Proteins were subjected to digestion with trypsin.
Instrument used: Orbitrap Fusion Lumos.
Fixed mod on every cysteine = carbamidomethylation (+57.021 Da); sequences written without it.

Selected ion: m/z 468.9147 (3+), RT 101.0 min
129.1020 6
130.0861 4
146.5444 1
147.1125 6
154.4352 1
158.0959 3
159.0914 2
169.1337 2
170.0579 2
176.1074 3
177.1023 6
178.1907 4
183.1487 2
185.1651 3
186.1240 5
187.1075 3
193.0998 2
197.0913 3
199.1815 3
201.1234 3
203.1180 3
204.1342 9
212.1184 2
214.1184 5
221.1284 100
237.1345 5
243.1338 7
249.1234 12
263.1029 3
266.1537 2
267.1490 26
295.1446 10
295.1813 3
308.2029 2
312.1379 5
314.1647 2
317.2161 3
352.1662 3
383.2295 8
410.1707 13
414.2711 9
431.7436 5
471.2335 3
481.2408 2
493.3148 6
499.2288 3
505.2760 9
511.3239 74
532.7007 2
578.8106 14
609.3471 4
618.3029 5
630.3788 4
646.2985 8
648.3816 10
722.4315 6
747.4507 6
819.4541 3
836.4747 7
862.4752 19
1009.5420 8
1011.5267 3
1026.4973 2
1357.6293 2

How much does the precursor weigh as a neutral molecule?
Subtract 1.00728 from the m/z and multiply the result by 3: 1403.722 Da.

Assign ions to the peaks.
y1 +K (147.11), y2 +G (204.13), y3 +L (317.22), y4 +P (414.27), y5 +P (511.32), y6 +H (648.38), y7 +V (747.45), y8 +D (862.48), y8^2 (431.74), y9 +F (1009.54), y9^2 (505.28), y10^2 +F (578.81), b2 +TF (249.12), y1-H2O (129.10), y1-NH3 (130.09), y2-H2O (186.12), y2-NH3 (187.11), a2 (221.13), int. VH (237.13), int. FD (263.10), int. FF-CO (267.15), int. FF (295.14), int. FFD (410.17), int. FDVH (499.23)

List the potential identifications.
TFFFDVHPPLGK - confident, 99%

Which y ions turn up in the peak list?
y1, y2, y3, y4, y5, y6, y7, y8, y9 and y10.

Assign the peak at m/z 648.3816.
mz=648.3816; ion=y6; description=the last 6 residues (HPPLGK), charge 1+